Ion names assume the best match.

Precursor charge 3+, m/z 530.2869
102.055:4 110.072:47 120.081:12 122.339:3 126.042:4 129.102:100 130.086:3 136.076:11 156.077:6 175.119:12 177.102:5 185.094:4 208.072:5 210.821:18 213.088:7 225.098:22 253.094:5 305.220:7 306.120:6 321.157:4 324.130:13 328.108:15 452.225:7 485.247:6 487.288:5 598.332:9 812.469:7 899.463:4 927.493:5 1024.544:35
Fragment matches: 110.072 (immonium H); 1024.544 (y8); 324.130 (int(ADH)); 120.081 (immonium F); 175.119 (y1); 136.076 (immonium Y); 598.332 (y4); 812.469 (y6); 452.225 (int(KADH)); 485.247 (y3); 927.493 (y7); 321.157 (y2-NH3)
Candidates, best first: {"IKADHPDTLLFYR": "firm, 99%"}
Elemental formula: C74H113N19O20
Precursor mass error: -1.3 ppm
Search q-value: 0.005
Taxon: Cupriavidus necator
Precursor neutral mass: 1587.839 Da
Stretches of unproven order: I1-H5, T8-L9, F11-Y12

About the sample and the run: The biological material was derived from Cupriavidus necator H16. The sample: strain: Re2058/pCB113 (derived from H16); material: promoter pull-down eluate from crude protein extract; medium: mineral salts medium with canola oil and urea; treatment: promoter DNA pull-down. The protein sample was treated with trypsin for digestion. MS instrument: Q Exactive HF. Peaks come from MaxQuant's processed lists, in which most multiply charged fragments are given as 1+.